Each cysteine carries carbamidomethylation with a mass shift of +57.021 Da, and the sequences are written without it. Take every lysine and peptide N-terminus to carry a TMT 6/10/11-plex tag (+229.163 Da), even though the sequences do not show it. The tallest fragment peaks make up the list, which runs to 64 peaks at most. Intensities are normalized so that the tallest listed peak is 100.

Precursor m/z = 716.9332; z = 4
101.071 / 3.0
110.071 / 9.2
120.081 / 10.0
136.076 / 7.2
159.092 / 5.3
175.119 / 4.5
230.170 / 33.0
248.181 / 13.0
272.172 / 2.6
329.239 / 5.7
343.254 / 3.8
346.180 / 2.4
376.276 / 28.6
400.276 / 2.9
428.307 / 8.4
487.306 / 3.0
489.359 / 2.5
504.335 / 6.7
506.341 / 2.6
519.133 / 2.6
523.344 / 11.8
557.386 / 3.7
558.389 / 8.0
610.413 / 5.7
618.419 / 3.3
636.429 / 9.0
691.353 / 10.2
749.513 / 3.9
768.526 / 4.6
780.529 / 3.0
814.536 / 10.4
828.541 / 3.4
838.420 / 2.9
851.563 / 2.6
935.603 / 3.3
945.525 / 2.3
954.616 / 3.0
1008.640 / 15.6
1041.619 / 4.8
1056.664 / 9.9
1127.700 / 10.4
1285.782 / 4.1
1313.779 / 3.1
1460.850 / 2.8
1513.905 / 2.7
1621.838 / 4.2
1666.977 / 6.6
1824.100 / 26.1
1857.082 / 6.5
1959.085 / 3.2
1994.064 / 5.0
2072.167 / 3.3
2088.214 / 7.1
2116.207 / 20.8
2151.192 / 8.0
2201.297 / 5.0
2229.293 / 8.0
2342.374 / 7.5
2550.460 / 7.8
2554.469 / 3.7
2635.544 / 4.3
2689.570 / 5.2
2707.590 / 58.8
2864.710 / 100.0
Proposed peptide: VVPVRLDLTEKDYEILFK (99%)
Calculated monoisotopic mass: 2863.7032 Da | Precursor error: +0.2 ppm | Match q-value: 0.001 | From protein: Gamma-glutamyl hydrolase (GGH, Q92820) | Organism: Homo sapiens | Precursor neutral mass: 2863.704 Da | Order not shown by the fragments: P3-R5, L6-D7, L8-E10, K11-D12, Y13-E14
Fragment annotation:
| m/z | ion |
|---|---|
| 120.081 | immonium F |
| 136.076 | immonium Y |
| 230.170 | intact tag |
| 329.239 | b1 |
| 376.276 | y1 |
| 428.307 | b2 |
| 523.344 | y2 |
| 618.419 | y3-H2O |
| 636.429 | y3 |
| 749.513 | y4 |
| 780.529 | b5 |
| 1008.640 | b7 |
| 1041.619 | y6 |
| 1513.905 | y8 |
| 1824.100 | b12 |
| 1857.082 | y11 |
| 2088.214 | a14 |
| 2116.207 | b14 |
| 2201.297 | a15 |
| 2229.293 | b15 |
| 2342.374 | b16 |
| 2864.710 | parent |

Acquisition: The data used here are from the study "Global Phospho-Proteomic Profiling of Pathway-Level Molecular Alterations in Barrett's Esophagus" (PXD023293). organism=Homo sapiens. Sample conditions: material: esophageal biopsy; multiplexed: Barrett's esophagus, paired adjacent normal and non-Barrett's control biopsies. The proteins were cleaved with trypsin. Data were collected on Q Exactive HF-X. Multiply charged fragments may be listed at their singly charged m/z, since the data were charge-deconvoluted.